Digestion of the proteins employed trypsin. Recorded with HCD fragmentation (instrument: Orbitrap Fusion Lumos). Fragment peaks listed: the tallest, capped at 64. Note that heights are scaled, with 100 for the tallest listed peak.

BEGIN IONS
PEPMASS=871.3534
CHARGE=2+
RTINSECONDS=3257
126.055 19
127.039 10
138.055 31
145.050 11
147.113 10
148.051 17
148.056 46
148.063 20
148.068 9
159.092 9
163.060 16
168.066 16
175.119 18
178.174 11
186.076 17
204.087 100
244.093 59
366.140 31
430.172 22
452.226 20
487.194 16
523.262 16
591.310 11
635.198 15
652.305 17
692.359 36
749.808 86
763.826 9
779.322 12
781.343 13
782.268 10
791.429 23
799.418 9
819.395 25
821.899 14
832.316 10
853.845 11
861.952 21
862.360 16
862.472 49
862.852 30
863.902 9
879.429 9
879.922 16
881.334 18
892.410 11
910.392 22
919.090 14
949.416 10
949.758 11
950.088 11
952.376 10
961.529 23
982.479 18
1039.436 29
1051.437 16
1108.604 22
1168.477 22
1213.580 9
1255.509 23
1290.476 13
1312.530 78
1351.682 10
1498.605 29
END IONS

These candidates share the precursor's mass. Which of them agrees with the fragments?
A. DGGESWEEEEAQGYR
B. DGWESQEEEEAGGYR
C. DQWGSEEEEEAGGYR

C; DQWGSEEEEEAGGYR. In terms of matched b and y ions, the counts are 2 for A, 9 for B and 17 for C.

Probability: 99%
Fragment matches: 175.119 (y1); 452.226 (y4); 523.262 (y5); 652.305 (y6); 781.343 (y7); 910.392 (y8); 1039.436 (y9); 1168.477 (y10); 1255.509 (y11); 1312.530 (y12); 1498.605 (y13); 749.808 (y13^2); 244.093 (b2); 430.172 (b3); 487.194 (b4); 832.316 (b7); 1290.476 (b11); 159.092 (immonium W)